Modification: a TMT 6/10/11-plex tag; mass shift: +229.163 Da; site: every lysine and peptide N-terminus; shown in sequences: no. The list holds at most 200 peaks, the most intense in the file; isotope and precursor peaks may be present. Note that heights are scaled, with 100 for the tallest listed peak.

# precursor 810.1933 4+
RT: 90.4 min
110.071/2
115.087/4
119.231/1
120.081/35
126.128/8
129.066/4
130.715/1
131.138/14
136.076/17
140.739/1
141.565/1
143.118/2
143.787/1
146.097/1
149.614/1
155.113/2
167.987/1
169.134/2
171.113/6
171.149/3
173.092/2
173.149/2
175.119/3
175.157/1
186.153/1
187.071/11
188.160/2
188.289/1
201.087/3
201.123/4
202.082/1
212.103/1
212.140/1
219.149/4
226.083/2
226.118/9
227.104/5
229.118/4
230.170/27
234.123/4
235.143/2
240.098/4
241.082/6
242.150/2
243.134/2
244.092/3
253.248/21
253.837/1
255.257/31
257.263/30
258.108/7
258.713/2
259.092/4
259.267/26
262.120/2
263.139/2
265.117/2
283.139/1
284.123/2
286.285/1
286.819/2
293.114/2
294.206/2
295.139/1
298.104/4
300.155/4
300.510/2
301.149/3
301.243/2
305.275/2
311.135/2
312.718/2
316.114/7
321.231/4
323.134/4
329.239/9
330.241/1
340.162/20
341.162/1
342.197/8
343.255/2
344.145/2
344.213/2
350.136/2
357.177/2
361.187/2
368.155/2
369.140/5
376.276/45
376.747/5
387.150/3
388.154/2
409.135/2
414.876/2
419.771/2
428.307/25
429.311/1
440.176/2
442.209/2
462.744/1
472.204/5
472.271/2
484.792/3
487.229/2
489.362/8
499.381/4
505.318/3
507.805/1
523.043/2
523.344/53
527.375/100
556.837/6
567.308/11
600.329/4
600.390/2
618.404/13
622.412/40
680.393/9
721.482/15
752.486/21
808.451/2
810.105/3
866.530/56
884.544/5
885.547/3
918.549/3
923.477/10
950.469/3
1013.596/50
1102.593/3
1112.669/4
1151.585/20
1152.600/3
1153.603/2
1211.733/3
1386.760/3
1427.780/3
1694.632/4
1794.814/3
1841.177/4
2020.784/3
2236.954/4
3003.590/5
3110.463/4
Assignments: [(376.276, "y1 +K"), (523.344, "y2 +F"), (622.412, "y3 +V"), (721.482, "y4 +V"), (884.544, "y5 +Y"), (329.239, "b1 +V"), (428.307, "b2 +V"), (527.375, "b3 +V"), (752.486, "b5 +PQ"), (866.530, "b6 +N"), (1013.596, "b7 +F"), (1112.669, "b8 +V"), (1211.733, "b9 +V"), (301.243, "a1"), (499.381, "a3"), (129.066, "internal AG"), (143.118, "internal VA-CO"), (171.113, "internal VA"), (173.092, "internal AE-CO"), (187.071, "internal GE"), (201.087, "internal AE"), (226.118, "internal PQ"), (234.123, "internal NF-CO"), (235.143, "internal YV-CO"), (240.098, "internal EQ-H2O"), (241.082, "internal EE-H2O"), (243.134, "internal LE"), (258.108, "internal EQ"), (259.092, "internal EE"), (262.120, "internal NF"), (263.139, "internal YV"), (265.117, "internal EY-CO"), (293.114, "internal EY"), (298.104, "internal GEE-H2O"), (300.155, "internal VAE"), (316.114, "internal GEE"), (340.162, "internal PQN"), (361.187, "internal NFV"), (387.150, "internal AGEE"), (487.229, "internal PQNF"), (120.081, "imm. F"), (136.076, "imm. Y"), (230.170, "tag ion"), (126.128, "tag reporter"), (131.138, "tag reporter"), (330.241, "b1 iso1"), (341.162, "internal PQN iso1"), (388.154, "internal AGEE iso1"), (429.311, "b2 iso1"), (885.547, "y5 iso1")]
Proposed sequence: VVVPQNFVVAEQAGEEEGLEYVVFK
Chance of being right: 99%
Share of listed intensity explained: 63%
Cleavages seen: 13 of 24
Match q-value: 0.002
Measured neutral mass: 3236.744 Da
Specificity: one end was not made by the enzyme
Order not shown by the fragments: P4-Q5, A10-E20

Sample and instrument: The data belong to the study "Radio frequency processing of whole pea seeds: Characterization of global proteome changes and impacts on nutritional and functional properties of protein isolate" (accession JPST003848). The analysed material came from Lathyrus oleraceus subsp. oleraceus. Protein isolate from pea seeds, TMT labelling, fractionation into 8 fractions per plex, LC-MS/MS on Q Exactive. Experimental condition: material: seed protein isolate. The proteins were cleaved with trypsin. Data acquired on Q Exactive.